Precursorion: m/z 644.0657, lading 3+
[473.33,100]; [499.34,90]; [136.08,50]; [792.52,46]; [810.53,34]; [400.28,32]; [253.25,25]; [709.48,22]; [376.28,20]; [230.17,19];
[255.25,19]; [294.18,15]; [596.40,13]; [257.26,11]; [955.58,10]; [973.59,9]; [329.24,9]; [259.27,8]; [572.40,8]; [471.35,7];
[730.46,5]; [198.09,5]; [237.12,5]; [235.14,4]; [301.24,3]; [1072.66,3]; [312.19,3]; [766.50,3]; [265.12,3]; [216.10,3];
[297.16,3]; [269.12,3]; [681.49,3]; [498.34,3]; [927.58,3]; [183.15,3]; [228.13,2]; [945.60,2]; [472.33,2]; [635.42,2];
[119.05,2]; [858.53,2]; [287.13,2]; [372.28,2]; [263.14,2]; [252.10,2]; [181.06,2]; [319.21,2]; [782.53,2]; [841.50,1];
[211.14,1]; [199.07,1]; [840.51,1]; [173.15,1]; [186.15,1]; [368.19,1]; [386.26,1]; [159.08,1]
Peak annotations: {"376.28": "y(1) +K(+229.16)", "473.33": "y(2) +P", "572.40": "y(3) +V", "730.46": "y(5) +SA", "858.53": "y(6) +Q", "329.24": "b(1) +(+229.16)-V", "400.28": "b(2) +A", "499.34": "b(3) +V", "596.40": "b(4) +P", "709.48": "b(5) +I", "810.53": "b(6) +T", "973.59": "b(7) +Y", "1072.66": "b(8) +V", "840.51": "y(6)-H2O", "841.50": "y(6)-NH3", "792.52": "b(6)-H2O", "955.58": "b(7)-H2O", "301.24": "a(1)", "372.28": "a(2)", "471.35": "a(3)", "681.49": "a(5)", "782.53": "a(6)", "945.60": "a(7)", "159.08": "internal SA", "183.15": "internal PI-CO", "198.09": "internal QS-H2O", "211.14": "internal PI", "216.10": "internal QS", "228.13": "internal VQ", "235.14": "internal YV-CO", "237.12": "internal TY-CO", "263.14": "internal YV", "265.12": "internal TY", "269.12": "internal QSA-H2O", "287.13": "internal QSA", "294.18": "internal PIT-H2O", "312.19": "internal PIT", "136.08": "Imm-Y", "230.17": "tag ion"}
Peptide: (+229.16)-VAVPITYVQSAVPK(+229.16)
Certainty: high, 99%
PTMs: a TMT 6/10/11-plex tag on the N-terminus and a TMT 6/10/11-plex tag on K14
Chemical formula: C85[13C]8H154N18[15N]2O23
Precursor error: +2.5 ppm
Explained intensity: 86%
Source protein: Pectin acetylesterase (KIW84_043262, A0A9D4XHF5)
Position in protein: 26-39
Peptide ends: one end was not made by the enzyme

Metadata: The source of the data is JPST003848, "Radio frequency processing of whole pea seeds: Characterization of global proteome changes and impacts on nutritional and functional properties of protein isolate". Origin (species): Lathyrus oleraceus subsp. oleraceus. The sample: material: seed protein isolate. Peptides were generated by digestion with trypsin. Data acquired on Q Exactive.